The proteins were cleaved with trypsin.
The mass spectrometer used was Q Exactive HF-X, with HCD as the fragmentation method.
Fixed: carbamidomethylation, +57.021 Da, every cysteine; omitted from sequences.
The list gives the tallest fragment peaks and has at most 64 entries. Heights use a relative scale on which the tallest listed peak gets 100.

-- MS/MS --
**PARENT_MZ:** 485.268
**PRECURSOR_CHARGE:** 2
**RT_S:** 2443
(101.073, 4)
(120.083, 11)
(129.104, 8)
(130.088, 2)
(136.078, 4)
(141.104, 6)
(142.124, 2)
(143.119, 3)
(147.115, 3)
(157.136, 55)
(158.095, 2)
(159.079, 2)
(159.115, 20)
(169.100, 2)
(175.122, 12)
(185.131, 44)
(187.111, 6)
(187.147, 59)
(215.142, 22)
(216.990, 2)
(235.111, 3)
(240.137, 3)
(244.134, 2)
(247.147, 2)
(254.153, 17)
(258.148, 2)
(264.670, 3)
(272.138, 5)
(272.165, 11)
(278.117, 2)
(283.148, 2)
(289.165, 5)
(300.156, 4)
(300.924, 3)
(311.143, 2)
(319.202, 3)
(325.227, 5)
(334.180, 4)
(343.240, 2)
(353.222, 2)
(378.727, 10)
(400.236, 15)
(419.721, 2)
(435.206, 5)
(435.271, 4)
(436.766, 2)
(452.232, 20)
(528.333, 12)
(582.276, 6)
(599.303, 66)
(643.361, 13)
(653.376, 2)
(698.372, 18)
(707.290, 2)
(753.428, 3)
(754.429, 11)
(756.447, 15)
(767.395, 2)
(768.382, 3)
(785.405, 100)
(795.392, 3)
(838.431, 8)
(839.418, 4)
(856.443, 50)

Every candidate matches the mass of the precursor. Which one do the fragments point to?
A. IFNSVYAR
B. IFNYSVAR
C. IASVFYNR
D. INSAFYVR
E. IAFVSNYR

C; IASVFYNR.

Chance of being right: 99%
Fragment annotation:
| m/z | ion |
|---|---|
| 175.122 | y1 +R |
| 289.165 | y2 +N |
| 452.232 | y3 +Y |
| 599.303 | y4 +F |
| 300.156 | y4++ |
| 698.372 | y5 +V |
| 785.405 | y6 +S |
| 856.443 | y7 +A |
| 185.131 | b2 +IA |
| 272.165 | b3 +S |
| 158.095 | y1-NH3 |
| 272.138 | y2-NH3 |
| 435.206 | y3-NH3 |
| 582.276 | y4-NH3 |
| 767.395 | y6-H2O |
| 768.382 | y6-NH3 |
| 838.431 | y7-H2O |
| 839.418 | y7-NH3 |
| 419.721 | y7-H2O++ |
| 254.153 | b3-H2O |
| 353.222 | b4-H2O |
| 157.136 | a2 |
| 159.079 | int AS |
| 159.115 | int SV-CO |
| 169.100 | int SV-H2O |
| 187.111 | int SV |
| 240.137 | int ASV-H2O |
| 247.147 | int VF |
| 258.148 | int ASV |
| 278.117 | int YN |
| 283.148 | int FY-CO |
| 311.143 | int FY |
| 334.180 | int SVF |
| 120.083 | Imm-F |
| 136.078 | Imm-Y |